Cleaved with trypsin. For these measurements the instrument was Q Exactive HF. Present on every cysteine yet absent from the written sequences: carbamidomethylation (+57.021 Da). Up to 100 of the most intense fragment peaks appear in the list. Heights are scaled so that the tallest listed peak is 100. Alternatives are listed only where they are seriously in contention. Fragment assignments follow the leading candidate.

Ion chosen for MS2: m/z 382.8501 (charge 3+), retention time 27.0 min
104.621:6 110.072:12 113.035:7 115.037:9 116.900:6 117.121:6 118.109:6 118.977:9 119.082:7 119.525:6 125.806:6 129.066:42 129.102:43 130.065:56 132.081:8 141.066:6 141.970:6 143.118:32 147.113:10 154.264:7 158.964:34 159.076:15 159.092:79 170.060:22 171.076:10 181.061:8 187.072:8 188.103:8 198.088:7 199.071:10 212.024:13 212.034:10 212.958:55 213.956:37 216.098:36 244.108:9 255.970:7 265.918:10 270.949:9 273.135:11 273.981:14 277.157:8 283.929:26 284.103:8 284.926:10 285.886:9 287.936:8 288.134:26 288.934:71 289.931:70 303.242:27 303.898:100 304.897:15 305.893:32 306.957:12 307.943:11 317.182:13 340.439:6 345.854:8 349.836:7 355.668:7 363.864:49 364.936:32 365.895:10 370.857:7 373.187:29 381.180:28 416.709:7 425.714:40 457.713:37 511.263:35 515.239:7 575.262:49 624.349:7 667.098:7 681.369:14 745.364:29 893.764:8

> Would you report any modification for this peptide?
Yes. To be listed: oxidation on M9.

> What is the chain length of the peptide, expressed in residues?
A total of 10 residues.

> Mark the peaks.
H immonium 110.072 | y1-H2O 129.102 | y1 147.113 | W immonium 159.092 | a2 188.103 | b2-H2O 198.088 | b2-NH3 199.071 | b2 216.098 | y5++ 288.134 | y3-CH4SO 317.182 | y7++ 373.187 | y3 381.180 | y8-NH3++ 457.713 | y5-CH4SO 511.263 | y5 575.262 | y6-CH4SO 624.349 | y7-CH4SO 681.369 | y7 745.364

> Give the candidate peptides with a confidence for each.
TNWGIGHSM(+15.99)K (confident, 99%)

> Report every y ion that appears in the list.
y1, y3, y5 and y7.

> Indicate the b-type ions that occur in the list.
b2.

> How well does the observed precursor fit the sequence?
Calculated m/z 382.8502 implies an error of -0.3 ppm.

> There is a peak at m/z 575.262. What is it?
That peak, m/z 575.262, is y5: the last 5 residues (GHSMK), charge 1+.